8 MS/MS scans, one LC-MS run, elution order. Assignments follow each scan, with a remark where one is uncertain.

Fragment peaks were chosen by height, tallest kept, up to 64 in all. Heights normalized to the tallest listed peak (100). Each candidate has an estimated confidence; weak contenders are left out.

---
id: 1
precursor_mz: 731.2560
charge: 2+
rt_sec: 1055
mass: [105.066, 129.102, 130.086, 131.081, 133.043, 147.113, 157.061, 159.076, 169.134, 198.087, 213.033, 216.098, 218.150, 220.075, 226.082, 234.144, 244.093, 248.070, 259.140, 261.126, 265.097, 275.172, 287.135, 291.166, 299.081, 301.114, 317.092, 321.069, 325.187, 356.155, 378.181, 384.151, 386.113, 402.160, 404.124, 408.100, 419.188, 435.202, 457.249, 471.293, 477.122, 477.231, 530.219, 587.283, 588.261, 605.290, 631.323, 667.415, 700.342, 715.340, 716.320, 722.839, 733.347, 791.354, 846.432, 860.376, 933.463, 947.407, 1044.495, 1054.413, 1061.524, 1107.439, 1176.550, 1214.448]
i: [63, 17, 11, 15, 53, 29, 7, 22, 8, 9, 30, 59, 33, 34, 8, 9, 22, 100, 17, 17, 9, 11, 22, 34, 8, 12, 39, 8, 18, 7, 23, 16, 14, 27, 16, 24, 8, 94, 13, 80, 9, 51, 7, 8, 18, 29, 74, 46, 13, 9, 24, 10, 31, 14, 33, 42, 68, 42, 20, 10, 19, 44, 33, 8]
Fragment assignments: none
ID: not identified

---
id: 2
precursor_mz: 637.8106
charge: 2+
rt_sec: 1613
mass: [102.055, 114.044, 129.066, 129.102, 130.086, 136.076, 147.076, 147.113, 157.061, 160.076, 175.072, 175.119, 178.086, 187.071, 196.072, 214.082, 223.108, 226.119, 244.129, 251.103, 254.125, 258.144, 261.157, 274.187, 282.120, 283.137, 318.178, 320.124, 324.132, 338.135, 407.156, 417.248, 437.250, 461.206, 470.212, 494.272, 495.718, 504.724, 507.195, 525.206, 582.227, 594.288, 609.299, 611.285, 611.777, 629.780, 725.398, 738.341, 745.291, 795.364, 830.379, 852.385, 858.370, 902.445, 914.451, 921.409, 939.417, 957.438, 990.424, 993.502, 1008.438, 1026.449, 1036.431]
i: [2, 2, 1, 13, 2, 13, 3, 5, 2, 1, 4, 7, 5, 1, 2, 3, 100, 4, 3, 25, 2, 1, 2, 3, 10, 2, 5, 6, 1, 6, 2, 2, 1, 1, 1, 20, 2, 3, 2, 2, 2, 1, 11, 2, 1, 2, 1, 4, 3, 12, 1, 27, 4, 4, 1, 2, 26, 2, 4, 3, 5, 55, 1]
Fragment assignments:
129.102: y1-H2O
130.086: y1-NH3
136.076: imm. Y
147.113: y1
244.129: y2-NH3
254.125: a2
261.157: y2
282.120: b2
318.178: y3
417.248: y4
582.227: b5
745.291: b6
830.379: a7
858.370: b7
957.438: b8
993.502: y9
ID: [Carbamidomethyl]-SHGQDYLVGNK, probability 0.45; SH[Carbamidomethyl]GQDYLVGNK, probability 0.20

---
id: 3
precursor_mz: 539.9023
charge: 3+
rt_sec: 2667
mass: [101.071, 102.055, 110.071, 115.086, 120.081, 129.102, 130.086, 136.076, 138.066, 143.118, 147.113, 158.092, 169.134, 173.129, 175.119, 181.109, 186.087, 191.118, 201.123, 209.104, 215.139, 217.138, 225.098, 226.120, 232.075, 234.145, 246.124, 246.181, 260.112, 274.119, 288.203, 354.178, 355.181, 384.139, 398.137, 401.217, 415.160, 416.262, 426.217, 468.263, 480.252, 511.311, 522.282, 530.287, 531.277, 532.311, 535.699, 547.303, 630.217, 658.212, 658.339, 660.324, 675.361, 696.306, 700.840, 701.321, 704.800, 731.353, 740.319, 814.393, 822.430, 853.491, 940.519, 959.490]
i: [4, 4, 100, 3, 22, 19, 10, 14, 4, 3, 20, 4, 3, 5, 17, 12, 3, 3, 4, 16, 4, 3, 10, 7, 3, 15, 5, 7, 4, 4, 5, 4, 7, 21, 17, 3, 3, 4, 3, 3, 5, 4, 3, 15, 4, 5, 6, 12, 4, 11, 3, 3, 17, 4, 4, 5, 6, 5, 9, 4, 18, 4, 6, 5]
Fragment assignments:
101.071: imm. Q
102.055: imm. E
110.071: imm. H
120.081: imm. F
158.092: y1-NH3
175.119: y1
181.109: a2
209.104: b2
232.075: internal AC[Carbamidomethyl]
288.203: y2
398.137: b6++
416.262: y3
480.252: y7++
535.699: b8++
547.303: y4
630.217: a5
658.212: b5
658.339: y5-NH3
675.361: y5
704.800: y10++
740.319: y11++
822.430: y6
959.490: y7
ID: HAC[Carbamidomethyl]C[Carbamidomethyl]EHFQMQLR isolated at M+1, probability 0.99
Species: Homo sapiens

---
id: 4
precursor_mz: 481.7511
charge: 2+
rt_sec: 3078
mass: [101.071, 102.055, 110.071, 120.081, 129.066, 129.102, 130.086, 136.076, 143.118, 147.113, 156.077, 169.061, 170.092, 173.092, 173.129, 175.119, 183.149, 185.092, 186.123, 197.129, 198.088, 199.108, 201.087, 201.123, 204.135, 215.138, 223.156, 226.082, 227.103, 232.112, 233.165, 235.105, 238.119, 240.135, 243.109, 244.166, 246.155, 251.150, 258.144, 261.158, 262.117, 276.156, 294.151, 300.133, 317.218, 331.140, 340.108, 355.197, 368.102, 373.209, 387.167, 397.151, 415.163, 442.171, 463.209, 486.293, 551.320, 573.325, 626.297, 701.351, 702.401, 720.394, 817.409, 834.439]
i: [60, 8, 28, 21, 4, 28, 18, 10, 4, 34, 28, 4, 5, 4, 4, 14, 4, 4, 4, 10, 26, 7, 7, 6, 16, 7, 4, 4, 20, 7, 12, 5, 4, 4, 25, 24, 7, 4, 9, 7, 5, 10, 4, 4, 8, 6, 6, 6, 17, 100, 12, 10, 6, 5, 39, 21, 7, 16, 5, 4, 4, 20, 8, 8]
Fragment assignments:
101.071: a1
102.055: imm. E
120.081: imm. F
129.066: b1
129.102: y1-H2O
130.086: y1-NH3
147.113: y1
173.129: internal SL-CO
199.108: internal PE-CO
201.123: internal SL
226.082: b2-NH3
227.103: internal PE
243.109: b2
258.144: y2-H2O
262.117: internal NF
276.156: y2
355.197: y3-H2O
373.209: y3
486.293: y4
573.325: y5
720.394: y6
817.409: y7-NH3
834.439: y7
ID: [Carbamidomethyl]-ANFSLPEK, probability 0.85
Precursor error: +0.8 ppm

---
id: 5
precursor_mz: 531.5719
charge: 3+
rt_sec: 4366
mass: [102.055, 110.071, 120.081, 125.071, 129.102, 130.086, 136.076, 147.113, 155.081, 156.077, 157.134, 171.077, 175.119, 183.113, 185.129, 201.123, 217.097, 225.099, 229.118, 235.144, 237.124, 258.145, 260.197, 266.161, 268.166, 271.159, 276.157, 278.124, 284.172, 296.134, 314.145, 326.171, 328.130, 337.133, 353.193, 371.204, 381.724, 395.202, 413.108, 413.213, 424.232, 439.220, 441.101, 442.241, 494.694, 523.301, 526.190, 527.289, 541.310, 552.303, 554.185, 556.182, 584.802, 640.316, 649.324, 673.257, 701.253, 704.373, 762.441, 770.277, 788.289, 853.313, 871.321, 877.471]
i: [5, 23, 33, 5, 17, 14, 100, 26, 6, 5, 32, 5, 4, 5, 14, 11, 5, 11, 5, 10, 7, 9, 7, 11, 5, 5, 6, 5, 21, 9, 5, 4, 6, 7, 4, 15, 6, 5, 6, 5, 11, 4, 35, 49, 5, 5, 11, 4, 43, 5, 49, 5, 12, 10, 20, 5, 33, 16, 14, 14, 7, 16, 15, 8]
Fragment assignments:
110.071: imm. H
120.081: imm. F
129.102: y1-H2O
130.086: y1-NH3
136.076: imm. Y
147.113: y1
225.099: internal SH
258.145: internal VAS
266.161: y2-H2O
271.159: y5++
278.124: internal ASH-H2O
284.172: y2
296.134: internal ASH
353.193: y3-H2O
371.204: y3
395.202: internal VASH
413.108: a3
424.232: y4-H2O
441.101: b3
442.241: y4
523.301: y5-H2O
526.190: a4
541.310: y5
554.185: b4
673.257: a5
701.253: b5
704.373: y6
770.277: b6-H2O
788.289: b6
871.321: b7-H2O
ID: C[Pyro-carbamidomethyl]C[Carbamidomethyl]HLFSTYVASHK, probability 0.75

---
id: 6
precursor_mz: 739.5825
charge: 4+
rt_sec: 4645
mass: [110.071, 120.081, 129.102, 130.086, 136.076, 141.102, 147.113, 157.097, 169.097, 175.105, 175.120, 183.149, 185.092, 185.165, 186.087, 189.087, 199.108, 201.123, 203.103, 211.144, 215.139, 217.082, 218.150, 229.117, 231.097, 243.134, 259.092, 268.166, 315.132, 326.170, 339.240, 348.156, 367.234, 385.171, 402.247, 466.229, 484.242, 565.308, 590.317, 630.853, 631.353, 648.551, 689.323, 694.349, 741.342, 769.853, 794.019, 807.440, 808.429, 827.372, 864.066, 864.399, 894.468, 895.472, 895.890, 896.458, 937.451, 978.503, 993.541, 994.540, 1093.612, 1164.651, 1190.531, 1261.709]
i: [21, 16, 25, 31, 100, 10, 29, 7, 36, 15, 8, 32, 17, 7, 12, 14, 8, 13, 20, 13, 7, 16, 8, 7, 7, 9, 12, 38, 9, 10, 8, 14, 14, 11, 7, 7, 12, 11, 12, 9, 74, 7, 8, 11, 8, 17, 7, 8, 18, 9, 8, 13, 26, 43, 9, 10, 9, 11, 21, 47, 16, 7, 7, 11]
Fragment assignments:
110.071: imm. H
120.081: imm. F
129.102: y1-H2O
130.086: y1-NH3
136.076: imm. Y
147.113: y1
175.105: a2
185.092: b2-H2O
201.123: y2-NH3
203.103: b2
218.150: y2
326.170: internal PID
348.156: b3-H2O
741.342: y13++
769.853: y14++
794.019: y21+++
827.372: y15++
864.066: y23+++
864.399: y23+++ iso1
895.890: y16++
1190.531: y21++
ID: TTYPIDETMIHN[Deamidated]GPPHNSNFGYSYAK, probability 0.90
Precursor error: -5.8 ppm | Species: Homo sapiens

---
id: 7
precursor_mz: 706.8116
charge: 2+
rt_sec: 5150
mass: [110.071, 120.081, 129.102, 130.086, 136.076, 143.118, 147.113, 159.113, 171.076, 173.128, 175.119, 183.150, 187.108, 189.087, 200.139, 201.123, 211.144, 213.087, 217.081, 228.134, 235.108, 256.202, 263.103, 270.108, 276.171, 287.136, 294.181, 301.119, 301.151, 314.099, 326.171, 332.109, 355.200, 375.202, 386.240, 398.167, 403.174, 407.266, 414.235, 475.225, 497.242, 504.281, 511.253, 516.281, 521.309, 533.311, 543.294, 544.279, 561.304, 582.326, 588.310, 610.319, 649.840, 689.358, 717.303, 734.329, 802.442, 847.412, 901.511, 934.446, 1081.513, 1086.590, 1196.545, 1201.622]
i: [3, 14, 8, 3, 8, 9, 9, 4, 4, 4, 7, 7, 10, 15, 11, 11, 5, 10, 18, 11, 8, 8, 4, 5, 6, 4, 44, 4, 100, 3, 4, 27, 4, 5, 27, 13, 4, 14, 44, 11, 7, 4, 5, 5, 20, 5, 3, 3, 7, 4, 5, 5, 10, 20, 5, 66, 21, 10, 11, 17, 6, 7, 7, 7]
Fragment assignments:
120.081: imm. F
136.076: imm. Y
175.119: y1
189.087: a2
217.081: b2
314.099: b3-H2O
332.109: b3
403.174: y3
717.303: y6-NH3
734.329: y6
847.412: y7
934.446: y8
1081.513: y9
1196.545: y10
ID: SEDFSLPAYMD[Dehydrated]R, probability 0.85
Precursor error: +0.6 ppm | Species: Homo sapiens

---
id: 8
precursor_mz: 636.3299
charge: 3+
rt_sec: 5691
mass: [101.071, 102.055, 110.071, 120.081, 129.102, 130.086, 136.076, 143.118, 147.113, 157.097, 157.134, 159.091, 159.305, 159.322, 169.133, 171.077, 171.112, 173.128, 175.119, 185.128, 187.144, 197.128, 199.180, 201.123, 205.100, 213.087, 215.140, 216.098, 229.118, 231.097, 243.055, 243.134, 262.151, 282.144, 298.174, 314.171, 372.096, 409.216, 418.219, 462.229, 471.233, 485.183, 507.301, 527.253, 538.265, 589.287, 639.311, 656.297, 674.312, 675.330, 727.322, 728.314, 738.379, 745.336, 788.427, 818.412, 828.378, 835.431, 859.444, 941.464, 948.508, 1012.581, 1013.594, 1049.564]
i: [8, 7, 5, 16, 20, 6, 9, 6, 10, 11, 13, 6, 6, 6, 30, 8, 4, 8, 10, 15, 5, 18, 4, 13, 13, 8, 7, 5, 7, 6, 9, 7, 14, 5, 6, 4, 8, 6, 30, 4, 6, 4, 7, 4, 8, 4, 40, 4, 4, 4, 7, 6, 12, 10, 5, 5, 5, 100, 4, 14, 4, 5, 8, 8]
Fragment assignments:
101.071: imm. Q
102.055: imm. E
120.081: imm. F
157.134: a2
169.133: internal PV-CO
173.128: internal VT-CO
175.119: y1
185.128: b2
187.144: internal IT-CO
197.128: internal PV
201.123: internal VT
215.140: internal IT
216.098: internal QS
243.134: internal EI
262.151: y2
298.174: internal PVT
409.216: y7-H2O++
418.219: y7++
538.265: y4
639.311: y5
727.322: b7-H2O
728.314: b7-NH3
738.379: y6
745.336: b7
818.412: y7-NH3
835.431: y7
941.464: b9-H2O
948.508: y8
1049.564: y9
ID: LATQSN[Deamidated]EITIPVTFESR, probability 0.65; LATQ[Deamidated]SNEITIPVTFESR, probability 0.35
Species: Homo sapiens

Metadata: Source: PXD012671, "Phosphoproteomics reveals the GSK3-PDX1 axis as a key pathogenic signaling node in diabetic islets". The study covers Homo sapiens and Mus musculus. Experimental condition: material: pancreatic islets. The proteins had been digested by trypsin. Measured on Q Exactive (HCD).